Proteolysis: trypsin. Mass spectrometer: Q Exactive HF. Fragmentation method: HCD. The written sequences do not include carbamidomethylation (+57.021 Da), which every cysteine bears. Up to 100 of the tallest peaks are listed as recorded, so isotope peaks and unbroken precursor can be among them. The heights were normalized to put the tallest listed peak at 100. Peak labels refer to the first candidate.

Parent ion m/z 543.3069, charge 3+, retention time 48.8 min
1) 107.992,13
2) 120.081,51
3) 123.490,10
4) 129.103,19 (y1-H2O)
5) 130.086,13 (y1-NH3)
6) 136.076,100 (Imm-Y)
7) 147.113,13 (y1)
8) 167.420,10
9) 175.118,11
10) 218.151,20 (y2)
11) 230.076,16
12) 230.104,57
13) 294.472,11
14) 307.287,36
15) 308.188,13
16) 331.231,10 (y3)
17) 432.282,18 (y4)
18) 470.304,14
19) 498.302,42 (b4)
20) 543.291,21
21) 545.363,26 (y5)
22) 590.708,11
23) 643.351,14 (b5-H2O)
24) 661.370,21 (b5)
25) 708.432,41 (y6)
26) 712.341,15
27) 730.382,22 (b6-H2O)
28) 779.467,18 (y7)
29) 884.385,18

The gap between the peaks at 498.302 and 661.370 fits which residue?
gap=163.068; residue=tyrosine (Y); residue mass=163.063

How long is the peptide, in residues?
A total of 14 residues.

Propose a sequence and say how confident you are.
DRLLYSTAYLTLAK (99%)